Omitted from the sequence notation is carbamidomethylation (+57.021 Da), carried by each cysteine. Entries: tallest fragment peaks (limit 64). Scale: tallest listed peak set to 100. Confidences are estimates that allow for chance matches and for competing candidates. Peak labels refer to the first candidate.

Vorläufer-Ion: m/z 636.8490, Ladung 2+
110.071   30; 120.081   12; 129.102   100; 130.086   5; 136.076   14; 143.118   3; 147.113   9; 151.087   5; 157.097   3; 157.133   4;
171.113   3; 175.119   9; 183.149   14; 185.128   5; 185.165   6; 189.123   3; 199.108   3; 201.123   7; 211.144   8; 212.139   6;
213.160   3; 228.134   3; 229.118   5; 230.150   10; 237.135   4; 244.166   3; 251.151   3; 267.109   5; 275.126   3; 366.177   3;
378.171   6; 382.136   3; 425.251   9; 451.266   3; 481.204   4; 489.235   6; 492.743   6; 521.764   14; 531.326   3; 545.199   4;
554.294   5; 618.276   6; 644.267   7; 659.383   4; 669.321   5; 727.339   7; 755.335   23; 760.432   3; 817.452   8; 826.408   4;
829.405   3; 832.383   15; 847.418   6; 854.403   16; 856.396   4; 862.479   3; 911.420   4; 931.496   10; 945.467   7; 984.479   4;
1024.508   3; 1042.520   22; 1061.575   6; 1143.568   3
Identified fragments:
y1	175.119
a2	201.123
b2	229.118
y5	531.326
y6	659.383
y7	760.432
y8	817.452
y9	931.496
Interpretation: LDINGTQATALR, very likely
Calculated mass: 1271.6834 Da; Mass error: +0.1 ppm; Cleavages seen: 7 of 11; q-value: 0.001; Residues the ladder does not order: L1-D2, A8-L11

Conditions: Digested with trypsin. Instrument = Orbitrap Exploris 480; fragmentation = HCD.